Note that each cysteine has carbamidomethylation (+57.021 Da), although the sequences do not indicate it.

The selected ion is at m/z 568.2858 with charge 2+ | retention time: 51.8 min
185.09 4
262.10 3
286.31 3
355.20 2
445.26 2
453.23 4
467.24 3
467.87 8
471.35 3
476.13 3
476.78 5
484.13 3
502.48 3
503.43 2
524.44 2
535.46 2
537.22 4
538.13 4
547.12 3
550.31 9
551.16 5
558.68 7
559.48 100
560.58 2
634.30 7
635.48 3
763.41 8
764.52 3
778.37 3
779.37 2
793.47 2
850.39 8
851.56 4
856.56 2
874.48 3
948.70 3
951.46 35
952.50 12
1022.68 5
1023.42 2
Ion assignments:
mz,ion
262.10,y_2
634.30,y_5
763.41,y_6
850.39,y_7
951.46,y_8
185.09,b_2
286.31,b_3
874.48,b_8
355.20,b_4-18
559.48,precursor-18(2+)
635.48,y_5 isotope
764.52,y_6 isotope
851.56,y_7 isotope
952.50,y_8 isotope
Peptide matches: {"IATSESWVDK": "99%"}
Molecular formula: C50H78N12O18
Theoretical neutral mass: 1134.5557 Da
Precursor error: +1.2 ppm
Bonds covered: 5 of 9
Protein match: Single-stranded DNA-binding protein (ssb, Q1DDE2)
Protein's organism: Myxococcus xanthus
Stretches of unproven order: I1-A2, S6-V8, D9-K10

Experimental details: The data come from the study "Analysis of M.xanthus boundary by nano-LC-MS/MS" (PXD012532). Species: Myxococcus xanthus DK 1622. Proteomics of Myxococcus xanthus colony boundaries formed between wild-type DK1622 and the incompatible immunity mutant ΔMXAN_0049 on agar plates. Cells from the boundary zone are compared with cells from non-boundary interaction zones (DK1622 against DK1622 and ΔMXAN_0049 against ΔMXAN_0049), with three biological replicates each. The sample: strain: DK1622; material: colony cells from interaction zone; medium: CTT agar (1.5%); pairing: wild type with wild type (non-boundary); genotype: wild type. Peptides were produced with trypsin as the protease. Note that the data were acquired on LTQ Orbitrap Velos with CID fragmentation. Expect fragment mass errors of up to 0.5 m/z.